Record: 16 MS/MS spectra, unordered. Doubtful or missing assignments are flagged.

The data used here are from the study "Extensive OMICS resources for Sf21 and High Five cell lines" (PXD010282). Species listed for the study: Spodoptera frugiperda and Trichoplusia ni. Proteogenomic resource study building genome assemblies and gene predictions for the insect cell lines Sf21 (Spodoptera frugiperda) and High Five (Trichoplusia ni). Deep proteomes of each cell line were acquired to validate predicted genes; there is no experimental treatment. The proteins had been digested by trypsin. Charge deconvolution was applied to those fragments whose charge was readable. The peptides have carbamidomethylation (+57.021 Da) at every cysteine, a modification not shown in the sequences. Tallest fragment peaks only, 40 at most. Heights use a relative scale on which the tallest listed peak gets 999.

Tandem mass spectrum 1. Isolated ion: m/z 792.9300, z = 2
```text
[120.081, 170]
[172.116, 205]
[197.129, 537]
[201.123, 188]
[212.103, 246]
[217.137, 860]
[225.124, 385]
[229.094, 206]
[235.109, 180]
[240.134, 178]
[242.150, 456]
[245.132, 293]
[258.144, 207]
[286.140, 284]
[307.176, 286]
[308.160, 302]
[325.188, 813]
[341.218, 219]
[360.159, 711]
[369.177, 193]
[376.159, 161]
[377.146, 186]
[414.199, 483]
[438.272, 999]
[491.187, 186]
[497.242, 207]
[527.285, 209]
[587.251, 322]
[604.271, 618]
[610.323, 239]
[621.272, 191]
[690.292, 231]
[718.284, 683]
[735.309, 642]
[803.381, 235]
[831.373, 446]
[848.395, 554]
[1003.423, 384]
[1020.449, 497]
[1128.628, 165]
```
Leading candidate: EVDLTEILYAPPPK
How sure: 0.60
Other candidates: something unlisted (prob. 0.40)
Peak assignments: 201.123 is a2, 341.218 is y3, 438.272 is y4, 1128.628 is y10

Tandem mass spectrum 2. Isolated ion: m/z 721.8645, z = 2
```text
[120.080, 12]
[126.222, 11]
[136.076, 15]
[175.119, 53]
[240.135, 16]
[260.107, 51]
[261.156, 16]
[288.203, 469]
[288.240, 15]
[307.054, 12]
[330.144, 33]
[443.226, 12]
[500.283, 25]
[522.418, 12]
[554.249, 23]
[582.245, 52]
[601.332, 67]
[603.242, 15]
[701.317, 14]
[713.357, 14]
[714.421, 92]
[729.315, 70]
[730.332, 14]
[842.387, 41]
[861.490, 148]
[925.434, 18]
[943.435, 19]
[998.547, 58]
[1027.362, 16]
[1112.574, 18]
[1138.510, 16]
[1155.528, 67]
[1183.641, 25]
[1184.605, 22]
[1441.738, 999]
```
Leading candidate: VCANHFITPDIR
How sure: 0.99
Other candidates: none close
Calculated monoisotopic mass: 1441.7136 Da | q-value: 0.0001
Peak assignments: 120.080 is imm(F), 175.119 is y1, 260.107 is b2, 288.203 is y2, 500.283 is y4, 554.249 is a5, 582.245 is b5, 601.332 is y5, 701.317 is a6, 713.357 is p-NH3^2, 714.421 is y6, 729.315 is b6, 842.387 is b7, 861.490 is y7, 925.434 is b8-H2O, 943.435 is b8, 998.547 is y8, 1112.574 is y9, 1138.510 is b10-NH3, 1155.528 is b10, 1183.641 is y10

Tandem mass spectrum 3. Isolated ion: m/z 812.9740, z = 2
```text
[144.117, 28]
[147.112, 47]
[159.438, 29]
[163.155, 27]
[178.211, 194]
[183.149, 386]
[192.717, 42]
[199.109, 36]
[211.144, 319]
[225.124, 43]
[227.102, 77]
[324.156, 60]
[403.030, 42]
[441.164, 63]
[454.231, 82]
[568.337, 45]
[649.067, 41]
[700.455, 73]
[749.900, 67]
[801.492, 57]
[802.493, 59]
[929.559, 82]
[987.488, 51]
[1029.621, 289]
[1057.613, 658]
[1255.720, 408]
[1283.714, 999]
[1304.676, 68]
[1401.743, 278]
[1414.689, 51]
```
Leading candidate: RFGLLLTQQPEPIL
How sure: 0.90
Other candidates: none close
Calculated monoisotopic mass: 1623.9348 Da | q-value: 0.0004
Peak assignments: 183.149 is internal-PI-CO, 199.109 is internal-PE-CO, 211.144 is internal-PI, 227.102 is internal-PE, 324.156 is internal-PEP, 568.337 is y5, 700.455 is b6, 801.492 is b7, 802.493 is b7 iso1, 929.559 is b8, 1029.621 is a9, 1057.613 is b9, 1255.720 is a11, 1283.714 is b11

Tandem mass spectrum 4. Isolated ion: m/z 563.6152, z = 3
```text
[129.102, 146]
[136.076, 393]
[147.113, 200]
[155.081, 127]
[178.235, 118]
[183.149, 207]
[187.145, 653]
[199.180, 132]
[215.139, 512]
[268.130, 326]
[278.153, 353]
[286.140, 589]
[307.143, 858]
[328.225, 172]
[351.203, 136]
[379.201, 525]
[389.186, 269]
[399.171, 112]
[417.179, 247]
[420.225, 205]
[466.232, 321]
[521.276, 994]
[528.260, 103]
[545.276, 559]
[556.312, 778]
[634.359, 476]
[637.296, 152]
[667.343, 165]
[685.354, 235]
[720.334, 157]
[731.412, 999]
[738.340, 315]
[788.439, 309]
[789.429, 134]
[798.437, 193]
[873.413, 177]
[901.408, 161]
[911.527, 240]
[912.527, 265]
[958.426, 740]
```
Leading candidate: LEQHETYGPITICK
How sure: 0.99
Other candidates: none close
Calculated monoisotopic mass: 1687.8240 Da | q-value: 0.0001
Peak assignments: 129.102 is y1-H2O, 136.076 is imm(Y), 147.113 is y1, 155.081 is internal-GP, 215.139 is a2, 307.143 is y2, 328.225 is internal-ITI, 420.225 is y3, 521.276 is y4, 634.359 is y5, 637.296 is b5, 720.334 is b6-H2O, 731.412 is y6, 738.340 is b6, 788.439 is y7, 873.413 is a7, 901.408 is b7, 958.426 is b8

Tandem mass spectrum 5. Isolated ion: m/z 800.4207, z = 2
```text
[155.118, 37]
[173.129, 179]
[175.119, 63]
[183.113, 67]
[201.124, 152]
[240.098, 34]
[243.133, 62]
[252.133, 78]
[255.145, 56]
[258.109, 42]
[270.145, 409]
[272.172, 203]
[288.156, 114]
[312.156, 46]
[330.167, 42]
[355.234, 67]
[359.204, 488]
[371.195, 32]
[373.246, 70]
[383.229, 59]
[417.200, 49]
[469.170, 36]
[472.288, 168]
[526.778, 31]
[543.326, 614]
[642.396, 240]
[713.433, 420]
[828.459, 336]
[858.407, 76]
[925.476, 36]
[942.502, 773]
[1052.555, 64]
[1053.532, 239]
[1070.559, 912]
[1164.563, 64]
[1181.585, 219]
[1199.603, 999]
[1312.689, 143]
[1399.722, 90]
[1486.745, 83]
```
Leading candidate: LSSLEQNDAVALSPR
How sure: 0.99
Other candidates: none close
Calculated monoisotopic mass: 1598.8264 Da | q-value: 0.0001
Peak assignments: 173.129 is a2, 175.119 is y1, 183.113 is b2-H2O, 201.124 is b2, 240.098 is internal-EQ-H2O, 243.133 is internal-LE, 255.145 is y2-NH3, 258.109 is internal-EQ, 270.145 is b3-H2O, 272.172 is y2, 288.156 is b3, 312.156 is internal-SLE-H2O, 330.167 is internal-SLE, 355.234 is internal-AVAL, 359.204 is y3, 371.195 is internal-LEQ, 383.229 is b4-H2O, 417.200 is internal-SSLE, 472.288 is y4, 526.778 is y10-H2O^2, 543.326 is y5, 642.396 is y6, 713.433 is y7, 828.459 is y8, 925.476 is y9-NH3, 942.502 is y9, 1052.555 is y10-H2O, 1053.532 is y10-NH3, 1070.559 is y10, 1181.585 is y11-H2O, 1199.603 is y11, 1312.689 is y12, 1399.722 is y13, 1486.745 is y14

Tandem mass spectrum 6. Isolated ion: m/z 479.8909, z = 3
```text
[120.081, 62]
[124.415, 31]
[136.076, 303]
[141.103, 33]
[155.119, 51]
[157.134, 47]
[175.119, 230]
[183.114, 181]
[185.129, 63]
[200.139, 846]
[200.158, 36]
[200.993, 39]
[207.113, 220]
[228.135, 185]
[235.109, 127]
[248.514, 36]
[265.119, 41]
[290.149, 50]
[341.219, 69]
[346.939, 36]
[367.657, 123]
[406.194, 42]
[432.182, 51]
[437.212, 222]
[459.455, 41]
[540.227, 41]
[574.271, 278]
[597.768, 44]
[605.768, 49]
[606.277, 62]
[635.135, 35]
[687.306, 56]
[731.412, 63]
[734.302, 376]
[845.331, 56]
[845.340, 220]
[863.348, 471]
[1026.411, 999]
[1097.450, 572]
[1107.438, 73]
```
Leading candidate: NLLAYECHFDR
How sure: 0.99
Other candidates: none close
Calculated monoisotopic mass: 1436.6507 Da | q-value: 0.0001
Peak assignments: 120.081 is imm(F), 136.076 is imm(Y), 157.134 is internal-LA-CO, 175.119 is y1, 185.129 is internal-LA, 200.139 is a2, 207.113 is internal-AY-CO, 228.135 is b2, 235.109 is internal-AY, 290.149 is y2, 341.219 is b3, 367.657 is y5^2, 432.182 is y6^2, 437.212 is y3, 540.227 is y8-H2O^2, 574.271 is y4, 605.768 is y9^2, 734.302 is y5, 845.340 is y6-H2O, 863.348 is y6, 1026.411 is y7, 1097.450 is y8

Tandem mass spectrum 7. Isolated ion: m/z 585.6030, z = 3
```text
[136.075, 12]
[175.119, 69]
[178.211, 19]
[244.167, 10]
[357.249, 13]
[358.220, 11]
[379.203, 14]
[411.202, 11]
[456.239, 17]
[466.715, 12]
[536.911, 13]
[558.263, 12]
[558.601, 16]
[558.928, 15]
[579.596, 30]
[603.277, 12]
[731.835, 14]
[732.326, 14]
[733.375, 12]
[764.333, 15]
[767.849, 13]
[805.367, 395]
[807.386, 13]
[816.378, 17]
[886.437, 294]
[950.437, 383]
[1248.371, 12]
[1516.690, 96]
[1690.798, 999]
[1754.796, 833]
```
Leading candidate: RAPMYADERDLM[Oxidation]DR
How sure: 0.90
Other candidates: none close
Calculated monoisotopic mass: 1753.7876 Da | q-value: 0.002
Peak assignments: 136.075 is imm(Y), 175.119 is y1, 379.203 is y6-CH4SO^2, 411.202 is y6^2, 456.239 is b4, 466.715 is y7-H2O^2, 579.596 is p-H2O^3, 603.277 is b10^2, 764.333 is y12^2, 805.367 is b7, 886.437 is y7-CH4SO, 950.437 is y7, 1516.690 is b13-CH4SO, 1754.796 is p

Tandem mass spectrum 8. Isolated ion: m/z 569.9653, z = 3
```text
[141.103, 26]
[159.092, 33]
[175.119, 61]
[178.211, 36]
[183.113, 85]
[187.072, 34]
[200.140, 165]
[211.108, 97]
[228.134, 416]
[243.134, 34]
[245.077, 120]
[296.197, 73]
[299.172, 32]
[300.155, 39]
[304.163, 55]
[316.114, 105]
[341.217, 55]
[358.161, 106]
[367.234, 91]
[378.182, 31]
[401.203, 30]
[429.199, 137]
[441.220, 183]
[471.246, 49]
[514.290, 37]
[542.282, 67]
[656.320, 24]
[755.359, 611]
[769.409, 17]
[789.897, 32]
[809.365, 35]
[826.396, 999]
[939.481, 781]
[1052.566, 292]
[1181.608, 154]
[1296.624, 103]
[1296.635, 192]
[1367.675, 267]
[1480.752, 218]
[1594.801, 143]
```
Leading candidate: INLADELLAWQHER
How sure: 0.99
Other candidates: none close
Calculated monoisotopic mass: 1706.8740 Da | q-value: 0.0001
Peak assignments: 159.092 is imm(W), 175.119 is y1, 187.072 is internal-AD, 200.140 is a2, 211.108 is b2-NH3, 228.134 is b2, 243.134 is internal-EL, 245.077 is internal-DE, 299.172 is internal-NLA, 300.155 is internal-LAD, 304.163 is y2, 316.114 is internal-ADE, 341.217 is b3, 358.161 is internal-DEL, 378.182 is y5^2, 429.199 is internal-LADE, 441.220 is y3, 471.246 is internal-DELL, 656.320 is b6, 755.359 is y5, 769.409 is b7, 809.365 is y6-NH3, 826.396 is y6, 939.481 is y7, 1052.566 is y8, 1181.608 is y9, 1296.635 is y10, 1367.675 is y11, 1480.752 is y12, 1594.801 is y13

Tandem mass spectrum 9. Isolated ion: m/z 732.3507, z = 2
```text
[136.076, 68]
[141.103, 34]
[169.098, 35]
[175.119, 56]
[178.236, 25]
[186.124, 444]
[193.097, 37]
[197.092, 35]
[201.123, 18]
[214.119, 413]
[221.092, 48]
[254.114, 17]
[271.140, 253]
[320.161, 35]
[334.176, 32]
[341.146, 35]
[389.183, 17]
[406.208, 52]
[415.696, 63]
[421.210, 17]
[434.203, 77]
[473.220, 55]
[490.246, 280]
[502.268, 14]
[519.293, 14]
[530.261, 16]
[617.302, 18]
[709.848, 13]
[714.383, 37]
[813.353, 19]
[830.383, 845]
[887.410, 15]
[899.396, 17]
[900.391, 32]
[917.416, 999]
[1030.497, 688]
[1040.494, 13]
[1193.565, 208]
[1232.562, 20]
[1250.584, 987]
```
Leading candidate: NVGYLSPNEPSMR
How sure: 0.99
Other candidates: none close
Calculated monoisotopic mass: 1462.6875 Da | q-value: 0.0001
Peak assignments: 136.076 is imm(Y), 175.119 is y1, 186.124 is a2, 193.097 is internal-GY-CO, 197.092 is b2-NH3, 201.123 is internal-LS, 214.119 is b2, 221.092 is internal-GY, 254.114 is b3-NH3, 271.140 is b3, 320.161 is internal-VGY, 334.176 is internal-GYL, 341.146 is internal-PNE, 406.208 is a4, 415.696 is y7^2, 421.210 is internal-GYLS, 434.203 is b4, 473.220 is y4-NH3, 490.246 is y4, 530.261 is b5-NH3, 813.353 is y7-NH3, 830.383 is y7, 900.391 is y8-NH3, 917.416 is y8, 1030.497 is y9, 1193.565 is y10, 1250.584 is y11

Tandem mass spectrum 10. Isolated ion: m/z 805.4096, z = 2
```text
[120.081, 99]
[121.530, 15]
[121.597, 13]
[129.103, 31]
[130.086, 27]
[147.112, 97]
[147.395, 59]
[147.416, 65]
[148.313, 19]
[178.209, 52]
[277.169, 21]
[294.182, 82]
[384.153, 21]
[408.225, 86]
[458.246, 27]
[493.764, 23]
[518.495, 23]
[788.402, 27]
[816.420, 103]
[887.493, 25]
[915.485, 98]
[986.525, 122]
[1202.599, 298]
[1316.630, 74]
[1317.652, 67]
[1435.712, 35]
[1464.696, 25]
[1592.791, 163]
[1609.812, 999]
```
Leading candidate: RPWTQFVATDNFK
How sure: 0.99
Other candidates: none close
Calculated monoisotopic mass: 1608.8049 Da | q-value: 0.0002
Peak assignments: 120.081 is imm(F), 129.103 is y1-H2O, 130.086 is y1-NH3, 147.112 is y1, 294.182 is y2, 408.225 is y3, 458.246 is b7^2, 493.764 is b8^2, 816.420 is b6, 887.493 is a7, 915.485 is b7, 986.525 is b8, 1202.599 is b10, 1316.630 is b11, 1435.712 is y12-H2O, 1609.812 is p

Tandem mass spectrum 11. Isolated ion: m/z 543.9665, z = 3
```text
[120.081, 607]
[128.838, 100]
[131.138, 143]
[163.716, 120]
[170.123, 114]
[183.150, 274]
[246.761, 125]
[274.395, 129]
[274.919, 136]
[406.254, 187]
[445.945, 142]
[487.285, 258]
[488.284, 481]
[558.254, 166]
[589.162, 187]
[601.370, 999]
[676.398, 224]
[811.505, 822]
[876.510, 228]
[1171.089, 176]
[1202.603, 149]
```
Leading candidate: VDNETLFPIIAELR
How sure: 0.60
Other candidates: something unlisted (prob. 0.40)
Peak assignments: 120.081 is imm(F), 406.254 is y7^2, 488.284 is y4, 601.370 is y5, 811.505 is y7

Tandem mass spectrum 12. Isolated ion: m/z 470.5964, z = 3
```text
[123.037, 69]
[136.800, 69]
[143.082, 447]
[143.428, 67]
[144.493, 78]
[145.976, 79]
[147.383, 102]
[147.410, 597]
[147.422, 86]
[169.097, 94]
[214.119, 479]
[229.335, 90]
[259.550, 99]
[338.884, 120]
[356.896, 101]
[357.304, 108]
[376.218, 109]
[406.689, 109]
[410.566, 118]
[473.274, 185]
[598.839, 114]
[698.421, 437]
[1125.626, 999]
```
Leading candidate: AAAAPSTAAPKPASAK
How sure: 0.90
Other candidates: none close
Calculated monoisotopic mass: 1408.7674 Da | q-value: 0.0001
Peak assignments: 143.082 is b2, 169.097 is internal-AP, 214.119 is b3, 376.218 is y4, 473.274 is y5, 598.839 is y13^2, 698.421 is y7, 1125.626 is y12

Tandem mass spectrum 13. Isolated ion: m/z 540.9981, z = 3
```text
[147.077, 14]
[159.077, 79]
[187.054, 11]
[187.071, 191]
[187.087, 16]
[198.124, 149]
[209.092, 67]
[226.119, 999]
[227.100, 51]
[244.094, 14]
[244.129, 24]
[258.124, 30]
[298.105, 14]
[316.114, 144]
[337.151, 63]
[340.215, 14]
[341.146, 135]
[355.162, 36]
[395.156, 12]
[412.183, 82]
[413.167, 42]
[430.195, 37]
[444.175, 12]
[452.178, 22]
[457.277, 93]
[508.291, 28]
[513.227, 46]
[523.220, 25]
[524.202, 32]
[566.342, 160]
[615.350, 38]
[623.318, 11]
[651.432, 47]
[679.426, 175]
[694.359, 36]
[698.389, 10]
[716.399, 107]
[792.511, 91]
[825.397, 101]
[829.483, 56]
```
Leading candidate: RVVPNILITGTPGVGK
How sure: 0.90
Other candidates: none close
Calculated monoisotopic mass: 1619.9723 Da | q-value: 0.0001
Peak assignments: 340.215 is b6^2, 457.277 is y5, 566.342 is b5, 615.350 is y7, 651.432 is a6, 679.426 is b6, 698.389 is y8-H2O, 716.399 is y8, 792.511 is b7, 829.483 is y9

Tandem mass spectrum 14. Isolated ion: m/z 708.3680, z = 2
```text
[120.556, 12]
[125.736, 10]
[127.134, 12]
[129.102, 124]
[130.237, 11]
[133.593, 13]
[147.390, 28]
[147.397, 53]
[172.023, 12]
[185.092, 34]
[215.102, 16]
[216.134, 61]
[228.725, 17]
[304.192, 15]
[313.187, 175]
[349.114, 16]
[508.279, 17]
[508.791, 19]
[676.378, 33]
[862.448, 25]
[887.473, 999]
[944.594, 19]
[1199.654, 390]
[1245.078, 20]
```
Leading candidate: TDPSKPNPGIFSR
How sure: 0.90
Other candidates: none close
Calculated monoisotopic mass: 1414.7205 Da | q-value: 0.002
Peak assignments: 185.092 is internal-PS, 216.134 is internal-SK, 313.187 is internal-PSK, 508.279 is y9^2, 676.378 is y6, 887.473 is y8, 1199.654 is y11

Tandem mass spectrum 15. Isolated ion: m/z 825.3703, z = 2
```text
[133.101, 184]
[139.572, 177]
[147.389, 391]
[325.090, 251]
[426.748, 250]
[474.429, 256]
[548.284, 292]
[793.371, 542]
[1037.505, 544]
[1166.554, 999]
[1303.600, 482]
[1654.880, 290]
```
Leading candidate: M[Oxidation]GAAHEFLNDSSAQR
How sure: 0.90
Other candidates: none close
Calculated monoisotopic mass: 1648.7264 Da | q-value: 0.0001
Peak assignments: 548.284 is y5, 793.371 is p-CH4SO^2, 1037.505 is y9, 1166.554 is y10, 1303.600 is y11

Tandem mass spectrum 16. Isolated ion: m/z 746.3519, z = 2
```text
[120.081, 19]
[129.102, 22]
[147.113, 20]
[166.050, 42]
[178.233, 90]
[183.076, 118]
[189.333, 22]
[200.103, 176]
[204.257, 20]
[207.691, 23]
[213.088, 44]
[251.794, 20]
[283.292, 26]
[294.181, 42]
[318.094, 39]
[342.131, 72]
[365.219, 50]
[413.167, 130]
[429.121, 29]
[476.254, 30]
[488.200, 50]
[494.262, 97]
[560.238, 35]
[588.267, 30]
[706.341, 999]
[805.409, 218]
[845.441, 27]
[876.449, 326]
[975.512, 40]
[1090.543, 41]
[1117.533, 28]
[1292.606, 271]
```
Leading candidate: AQSDDVAVPDEAFK
How sure: 0.99
Other candidates: none close
Calculated monoisotopic mass: 1490.6889 Da | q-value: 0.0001
Peak assignments: 120.081 is imm(F), 129.102 is y1-H2O, 147.113 is y1, 183.076 is b2-NH3, 200.103 is b2, 213.088 is internal-PD, 294.181 is y2, 318.094 is internal-SDD, 342.131 is internal-PDE, 365.219 is y3, 413.167 is internal-PDEA, 476.254 is y4-H2O, 494.262 is y4, 560.238 is internal-PDEAF, 706.341 is y6, 805.409 is y7, 876.449 is y8, 975.512 is y9, 1090.543 is y10, 1292.606 is y12